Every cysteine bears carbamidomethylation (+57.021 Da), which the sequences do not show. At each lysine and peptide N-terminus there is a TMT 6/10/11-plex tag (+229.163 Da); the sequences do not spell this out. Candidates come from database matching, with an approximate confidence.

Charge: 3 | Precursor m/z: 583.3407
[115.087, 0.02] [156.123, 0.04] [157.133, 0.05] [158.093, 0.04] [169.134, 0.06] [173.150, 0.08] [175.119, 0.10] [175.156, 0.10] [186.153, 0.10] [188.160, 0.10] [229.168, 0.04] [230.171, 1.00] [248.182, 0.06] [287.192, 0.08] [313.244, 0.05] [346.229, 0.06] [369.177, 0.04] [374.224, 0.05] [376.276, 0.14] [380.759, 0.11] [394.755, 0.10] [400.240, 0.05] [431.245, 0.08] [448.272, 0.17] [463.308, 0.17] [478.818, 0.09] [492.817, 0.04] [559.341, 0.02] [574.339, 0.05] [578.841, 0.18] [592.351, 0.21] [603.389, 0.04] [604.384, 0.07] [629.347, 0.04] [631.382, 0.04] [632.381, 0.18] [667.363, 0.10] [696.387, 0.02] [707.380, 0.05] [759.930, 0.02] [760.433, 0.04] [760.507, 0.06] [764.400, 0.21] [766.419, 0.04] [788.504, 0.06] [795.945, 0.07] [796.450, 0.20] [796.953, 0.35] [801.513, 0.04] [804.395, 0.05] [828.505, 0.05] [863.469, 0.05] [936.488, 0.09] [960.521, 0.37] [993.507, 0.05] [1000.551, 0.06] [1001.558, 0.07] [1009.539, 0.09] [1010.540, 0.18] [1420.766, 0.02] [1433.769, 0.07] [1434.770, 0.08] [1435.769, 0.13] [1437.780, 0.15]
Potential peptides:
1. GSGKPVGDESK (prob. 99%)
Elemental formula: C67[13C]12H133N16[15N]3O24 | Monoisotopic mass: 1747.0084 Da | Precursor mass error: -4.7 ppm | Explained intensity: 45% | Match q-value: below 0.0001 | Source protein: Serotransferrin (tfa, B8JL43)
Ion assignments: y1 at 376.28, y2 at 463.31, y3 at 592.35, y4 at 707.38, y5 at 764.40, y6 at 863.47, y7 at 960.52, b1 at 287.19, b2 at 374.22, b3 at 431.25, b4 at 788.50, b4²⁺ at 394.76, b6²⁺ at 492.82, b8²⁺ at 578.84, y3-H2O at 574.34, a2 at 346.23, a4 at 760.51, internal PVGD at 369.18, intact tag at 230.17

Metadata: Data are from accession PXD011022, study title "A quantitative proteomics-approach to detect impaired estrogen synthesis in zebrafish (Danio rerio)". Sampled organism(s): Danio rerio. Recorded for this sample: material: testis; time: 21 days exposure. Proteolysis was carried out with trypsin. Instrument of acquisition: Q Exactive.